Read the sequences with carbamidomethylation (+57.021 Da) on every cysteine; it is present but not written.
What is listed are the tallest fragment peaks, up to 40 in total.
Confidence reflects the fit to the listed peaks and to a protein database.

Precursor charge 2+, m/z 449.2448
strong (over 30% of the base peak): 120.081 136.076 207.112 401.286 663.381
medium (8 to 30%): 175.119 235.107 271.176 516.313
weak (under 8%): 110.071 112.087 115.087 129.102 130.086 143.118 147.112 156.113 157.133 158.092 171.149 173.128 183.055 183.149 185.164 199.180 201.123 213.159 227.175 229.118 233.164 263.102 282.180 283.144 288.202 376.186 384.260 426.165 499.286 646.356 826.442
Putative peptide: AYFDILR
Assignment confidence: almost certain, 99%
Not ruled out: -
Modifications: none
Monoisotopic mass: 896.4756 Da
Matched intensity: 89%
Cleavages seen: 6 of 6
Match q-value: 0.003
Protein: SFRICE_001244 (LOC118271247, A0A2H1V8B2)
Protein's organism: Spodoptera frugiperda
Measured neutral mass: 896.475 Da
Residues whose order the peaks leave open: none
Peaks accounted for: 112.087 (imm. R-NH3); 120.081 (imm. F); 136.076 (imm. Y); 158.092 (y1-NH3); 175.119 (y1); 199.180 (int. IL-CO); 201.123 (int. DI-CO); 207.112 (a2); 227.175 (int. IL); 229.118 (int. DI); 235.107 (b2); 263.102 (int. FD); 271.176 (y2-NH3); 288.202 (y2); 376.186 (int. FDI); 384.260 (y3-NH3); 401.286 (y3); 426.165 (int. YFD); 499.286 (y4-NH3); 516.313 (y4); 646.356 (y5-NH3); 663.381 (y5); 826.442 (y6)

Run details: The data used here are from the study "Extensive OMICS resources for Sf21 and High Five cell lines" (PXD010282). Species in the dataset: Spodoptera frugiperda and Trichoplusia ni. Conditions of this sample: strain: Sf21; material: cells; extract: tryptic peptides, high pH reversed-phase prefractionated; method: MaxQuant Andromeda peak list, HCD FTMS. Protease: trypsin. Processing: isotope clusters collapsed and converted to charge 1; other peaks left as measured.